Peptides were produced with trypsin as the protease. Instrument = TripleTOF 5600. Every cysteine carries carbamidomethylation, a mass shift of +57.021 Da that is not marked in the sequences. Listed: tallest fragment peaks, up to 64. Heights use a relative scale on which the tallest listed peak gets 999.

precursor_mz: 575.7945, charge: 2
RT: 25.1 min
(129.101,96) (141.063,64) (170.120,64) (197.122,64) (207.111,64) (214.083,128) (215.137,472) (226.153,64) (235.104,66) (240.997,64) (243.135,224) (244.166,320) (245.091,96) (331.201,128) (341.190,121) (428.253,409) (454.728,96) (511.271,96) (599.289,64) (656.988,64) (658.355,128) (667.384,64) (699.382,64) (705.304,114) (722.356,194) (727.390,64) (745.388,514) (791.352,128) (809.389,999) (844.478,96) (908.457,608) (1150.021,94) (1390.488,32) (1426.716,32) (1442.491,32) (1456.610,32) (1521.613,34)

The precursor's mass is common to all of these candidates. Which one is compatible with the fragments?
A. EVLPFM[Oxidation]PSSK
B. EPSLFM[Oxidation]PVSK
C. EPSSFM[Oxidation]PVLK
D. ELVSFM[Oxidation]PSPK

D fits best.

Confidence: 0.99
Matched peaks:
129.101 → y1-H2O+
215.137 → a2+
243.135 → b2+
244.166 → y2+
331.201 → y3+
428.253 → y4+
454.728 → y8++
511.271 → y9++
658.355 → y6-CH4SO+
722.356 → y6+
745.388 → y7-CH4SO+
809.389 → y7+
908.457 → y8+